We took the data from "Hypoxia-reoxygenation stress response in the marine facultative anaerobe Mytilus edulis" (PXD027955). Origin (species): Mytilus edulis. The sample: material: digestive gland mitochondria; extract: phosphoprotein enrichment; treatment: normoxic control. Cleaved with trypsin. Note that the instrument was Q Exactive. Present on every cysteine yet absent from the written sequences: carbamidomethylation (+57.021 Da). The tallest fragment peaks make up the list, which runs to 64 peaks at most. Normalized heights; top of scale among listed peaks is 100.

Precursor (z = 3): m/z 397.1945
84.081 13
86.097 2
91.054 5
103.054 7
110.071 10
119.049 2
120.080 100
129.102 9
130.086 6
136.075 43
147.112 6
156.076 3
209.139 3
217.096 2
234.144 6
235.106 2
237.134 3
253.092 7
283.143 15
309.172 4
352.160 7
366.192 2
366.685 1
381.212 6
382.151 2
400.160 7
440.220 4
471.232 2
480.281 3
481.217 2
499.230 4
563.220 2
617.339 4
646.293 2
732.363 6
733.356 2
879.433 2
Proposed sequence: FYFDHVFSK
Reliability: 0.99
Elemental formula: C60H76N12O14 | Monoisotopic mass: 1188.5604 Da | Error: +1.1 ppm | Matched intensity: 91% | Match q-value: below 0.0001 | Protein: calcium/calmodulin-dependent protein kinase (MEDL_34569, A0A8S3SJZ9) | Residues: 355-363 | Species: Mytilus edulis
Assignments: immonium K-NH3 (84.081); immonium H (110.071); immonium F (120.080); y1-H2O (129.102); y1-NH3 (130.086); immonium Y (136.075); y1 (147.112); int. HV-CO (209.139); int. FS-H2O (217.096); y2 (234.144); int. FS (235.106); int. HV (237.134); int. DH (253.092); a2 (283.143); y5 2+ (309.172); int. DHV (352.160); y6 2+ (366.685); y3 (381.212); int. FDH (400.160); y7 2+ (440.220); int. HVFS (471.232); y4 (480.281); int. FDHV (499.230); int. YFDH (563.220); y5 (617.339); y6 (732.363); y7 (879.433)